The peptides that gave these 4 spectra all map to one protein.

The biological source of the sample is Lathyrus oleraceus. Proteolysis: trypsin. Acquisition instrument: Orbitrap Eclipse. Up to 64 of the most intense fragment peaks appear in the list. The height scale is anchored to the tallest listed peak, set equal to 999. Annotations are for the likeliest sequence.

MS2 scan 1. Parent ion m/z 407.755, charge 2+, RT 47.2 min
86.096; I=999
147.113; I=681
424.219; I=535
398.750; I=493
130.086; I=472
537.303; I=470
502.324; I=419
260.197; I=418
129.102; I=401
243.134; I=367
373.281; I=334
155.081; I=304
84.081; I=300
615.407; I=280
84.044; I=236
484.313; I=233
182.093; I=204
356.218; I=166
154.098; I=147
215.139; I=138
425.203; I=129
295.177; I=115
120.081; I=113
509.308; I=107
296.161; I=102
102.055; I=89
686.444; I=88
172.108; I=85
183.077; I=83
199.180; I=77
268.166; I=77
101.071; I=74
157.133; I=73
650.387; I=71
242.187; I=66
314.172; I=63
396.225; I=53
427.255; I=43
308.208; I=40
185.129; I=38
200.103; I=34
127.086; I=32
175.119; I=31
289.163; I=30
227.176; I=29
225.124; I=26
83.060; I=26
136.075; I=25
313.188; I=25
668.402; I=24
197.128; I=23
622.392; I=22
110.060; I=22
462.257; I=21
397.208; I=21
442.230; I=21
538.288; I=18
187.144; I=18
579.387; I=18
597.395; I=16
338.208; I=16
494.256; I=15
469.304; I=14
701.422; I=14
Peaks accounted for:
- y1 +K, 147.113
- y2 +L, 260.197
- y3 +L, 373.281
- y4 +E, 502.324
- y5 +L, 615.407
- y5++, 308.208
- y6 +A, 686.444
- b2 +QA, 200.103
- b3 +L, 313.188
- b4 +E, 442.230
- b6 +LL, 668.402
- y1-H2O, 129.102
- y1-NH3, 130.086
- y2-H2O, 242.187
- y4-H2O, 484.313
- y5-H2O, 597.395
- b2-H2O, 182.093
- b2-NH3, 183.077
- b3-H2O, 295.177
- b3-NH3, 296.161
- b4-H2O, 424.219
- b4-NH3, 425.203
- b5-H2O, 537.303
- b5-NH3, 538.288
- b6-H2O, 650.387
- a1, 101.071
- a2, 172.108
- p-H2O++, 398.750
- internal AL-CO, 157.133
- internal AL, 185.129
- internal LL-CO, 199.180
- internal LE-CO, 215.139
- internal LE-H2O, 225.124
- internal LL, 227.176
- internal LE, 243.134
- internal ALE, 314.172
- internal LEL-H2O, 338.208
- internal LEL, 356.218
- internal ALEL, 427.255
- internal LELL, 469.304
- imm(E-H2O), 84.044
- imm(K-NH3), 84.081
- imm(L/I), 86.096
- imm(E), 102.055
Peptide candidates: {"QALELLK": 0.99}

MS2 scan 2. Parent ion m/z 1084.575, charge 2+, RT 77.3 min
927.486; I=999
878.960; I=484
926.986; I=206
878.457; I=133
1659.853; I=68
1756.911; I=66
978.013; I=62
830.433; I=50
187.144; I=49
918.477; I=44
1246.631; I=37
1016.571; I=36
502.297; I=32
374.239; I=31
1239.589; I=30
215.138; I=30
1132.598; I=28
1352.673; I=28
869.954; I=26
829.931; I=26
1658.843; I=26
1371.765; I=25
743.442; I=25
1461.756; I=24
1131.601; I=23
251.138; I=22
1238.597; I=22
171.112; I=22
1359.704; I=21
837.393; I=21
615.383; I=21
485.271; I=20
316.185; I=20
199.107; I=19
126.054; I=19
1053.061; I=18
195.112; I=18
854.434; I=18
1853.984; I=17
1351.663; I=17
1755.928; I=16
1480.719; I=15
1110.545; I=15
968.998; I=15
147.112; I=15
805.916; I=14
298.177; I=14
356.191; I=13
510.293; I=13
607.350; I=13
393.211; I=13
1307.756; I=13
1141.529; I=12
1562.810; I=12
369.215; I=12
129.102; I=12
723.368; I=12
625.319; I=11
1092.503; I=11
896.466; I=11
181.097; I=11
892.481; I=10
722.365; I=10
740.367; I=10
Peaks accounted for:
- y1 +K, 147.112
- y3 +NL, 374.239
- y4 +Q, 502.297
- y5 +I, 615.383
- y6 +Q, 743.442
- y9 +SSV, 1016.571
- y10 +D, 1131.601
- y11 +D, 1246.631
- y12 +I, 1359.704
- y15 +PTT, 1658.843
- y15++, 829.931
- y16 +P, 1755.928
- y16++, 878.457
- y17++ +P, 926.986
- b2 +TL, 215.138
- b3 +T, 316.185
- b5 +PP, 510.293
- b6 +P, 607.350
- b12, 1239.589
- y1-H2O, 129.102
- y4-NH3, 485.271
- y13-NH3++, 722.365
- y16-NH3++, 869.954
- y17-NH3++, 918.477
- y18-NH3++, 968.998
- b3-H2O, 298.177
- a2, 187.144
- internal IQN, 356.191
- internal TPPP, 393.211
- internal PPTTID, 625.319
- y15++ 13C, 830.433
- y10 13C, 1132.598
Peptide candidates: {"TLTPPPTTIDDSSVQIQNLK": 0.99}

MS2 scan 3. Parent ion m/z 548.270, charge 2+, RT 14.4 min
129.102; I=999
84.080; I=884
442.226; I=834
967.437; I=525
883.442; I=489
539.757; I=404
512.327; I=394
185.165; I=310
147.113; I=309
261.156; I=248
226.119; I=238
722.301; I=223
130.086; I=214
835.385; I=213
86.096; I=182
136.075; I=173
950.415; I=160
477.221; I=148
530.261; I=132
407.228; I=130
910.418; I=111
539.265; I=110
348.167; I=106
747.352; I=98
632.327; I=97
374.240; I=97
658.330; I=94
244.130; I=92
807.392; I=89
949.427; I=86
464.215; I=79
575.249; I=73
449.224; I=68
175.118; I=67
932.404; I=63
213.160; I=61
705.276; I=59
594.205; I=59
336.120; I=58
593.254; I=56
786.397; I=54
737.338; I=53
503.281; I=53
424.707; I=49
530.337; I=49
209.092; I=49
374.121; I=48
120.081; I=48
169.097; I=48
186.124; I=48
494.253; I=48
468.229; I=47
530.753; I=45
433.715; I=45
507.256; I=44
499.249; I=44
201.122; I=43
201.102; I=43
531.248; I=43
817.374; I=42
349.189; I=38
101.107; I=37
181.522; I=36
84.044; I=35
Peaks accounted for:
- y1 +K, 147.113
- y2 +N, 261.156
- y3 +L, 374.240
- y4 +E, 503.281
- y5 +E, 632.327
- y6 +D, 747.352
- y7 +Y, 910.418
- y8 +G, 967.437
- b2 +KG, 186.124
- b3 +Y, 349.189
- b4 +D, 464.215
- b5 +E, 593.254
- b6 +E, 722.301
- b7 +L, 835.385
- b8 +N, 949.427
- y1-H2O, 129.102
- y1-NH3, 130.086
- y2-NH3, 244.130
- y8-NH3, 950.415
- b2-NH3, 169.097
- b5-H2O, 575.249
- b6-NH3, 705.276
- b7-H2O, 817.374
- b8-NH3, 932.404
- a1, 101.107
- a7, 807.392
- p-H2O++, 539.265
- p-NH3++, 539.757
- internal GYD, 336.120
- internal DEE, 374.121
- imm(E-H2O), 84.044
- imm(K-NH3), 84.080
- imm(L/I), 86.096
- imm(Y), 136.075
Peptide candidates: {"KGYDEELNK": 0.99}

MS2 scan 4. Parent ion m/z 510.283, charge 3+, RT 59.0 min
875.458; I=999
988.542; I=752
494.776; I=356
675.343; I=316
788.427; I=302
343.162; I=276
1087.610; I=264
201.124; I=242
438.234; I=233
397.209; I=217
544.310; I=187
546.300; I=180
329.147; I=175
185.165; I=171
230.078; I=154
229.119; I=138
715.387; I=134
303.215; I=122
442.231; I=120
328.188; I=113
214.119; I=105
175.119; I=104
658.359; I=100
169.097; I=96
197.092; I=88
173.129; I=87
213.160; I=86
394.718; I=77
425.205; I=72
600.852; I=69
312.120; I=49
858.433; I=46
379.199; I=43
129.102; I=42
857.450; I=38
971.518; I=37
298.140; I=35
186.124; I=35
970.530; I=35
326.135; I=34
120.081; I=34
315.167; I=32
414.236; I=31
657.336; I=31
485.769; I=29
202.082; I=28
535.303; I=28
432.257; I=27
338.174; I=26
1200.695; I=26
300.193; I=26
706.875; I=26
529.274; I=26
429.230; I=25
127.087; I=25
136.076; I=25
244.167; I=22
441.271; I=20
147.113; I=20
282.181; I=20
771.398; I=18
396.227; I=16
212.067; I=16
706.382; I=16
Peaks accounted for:
- y1 +R, 175.119
- y2 +K, 303.215
- y3 +E, 432.257
- y4 +N, 546.300
- y5 +E, 675.343
- y5++, 338.174
- y6 +L, 788.427
- y6++, 394.718
- y7 +S, 875.458
- y7++, 438.234
- y8 +L, 988.542
- y8++, 494.776
- y9 +V, 1087.610
- y9++, 544.310
- y10 +L, 1200.695
- y10++, 600.852
- y11++ +D, 658.359
- y12++ +N, 715.387
- b2 +VN, 214.119
- b3 +D, 329.147
- b4 +L, 442.231
- y4-NH3, 529.274
- y5-H2O, 657.336
- y6-NH3, 771.398
- y7-H2O, 857.450
- y7-NH3, 858.433
- y7-H2O++, 429.230
- y8-H2O, 970.530
- y8-NH3, 971.518
- y8-H2O++, 485.769
- y9-H2O++, 535.303
- y12-H2O++, 706.382
- y12-NH3++, 706.875
- b2-NH3, 197.092
- b3-NH3, 312.120
- b4-NH3, 425.205
- a2, 186.124
- a4, 414.236
- internal LS-CO, 173.129
- internal LV-CO, 185.165
- internal LS, 201.124
- internal ND-CO, 202.082
- internal LV, 213.160
- internal DL, 229.119
- internal ND, 230.078
- internal VLS-H2O, 282.181
- internal VLS, 300.193
- internal DLV, 328.188
- internal NDL, 343.162
- internal DLVL, 441.271
Peptide candidates: {"VNDLVLSLENEKR": 0.99}

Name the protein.
Uncharacterized protein (KIW84_064008, A0A9D4WBJ9, Pisum sativum).

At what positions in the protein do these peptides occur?
TLTPPPTTIDDSSVQIQNLK (18-37), VNDLVLSLENEKR (121-133), KGYDEELNK (420-428), QALELLK (585-591).

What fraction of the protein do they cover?
Covered residues: 49/686 (7%).